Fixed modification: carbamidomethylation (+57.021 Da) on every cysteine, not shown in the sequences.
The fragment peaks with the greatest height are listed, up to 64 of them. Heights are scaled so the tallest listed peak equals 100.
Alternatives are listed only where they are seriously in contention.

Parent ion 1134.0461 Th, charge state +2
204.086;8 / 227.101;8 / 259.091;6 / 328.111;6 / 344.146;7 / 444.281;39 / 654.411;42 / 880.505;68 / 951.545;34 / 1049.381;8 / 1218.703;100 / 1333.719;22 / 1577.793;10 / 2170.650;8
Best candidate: GSSEESLDEDPGLAPEPLPTVK
Reliability: 90%
Lower-ranked matches: none found
Backbone bonds with an ion: 7 of 21; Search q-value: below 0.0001; Precursor neutral mass: 2266.078 Da; Order not fixed by the main ion series: G1-L7, D8-E9, P11-L13, P15-E16, P17-L18, P19-K22
Fragment assignments: 227.101 (internal-PE), 259.091 (internal-EE), 444.281 (y4), 654.411 (y6), 880.505 (y8), 951.545 (y9), 1049.381 (b10), 1218.703 (y12), 1333.719 (y13), 1577.793 (y15)

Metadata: Species listed for the study: Macaca mulatta and Rattus norvegicus. Digestion: trypsin. Instrument: Q Exactive.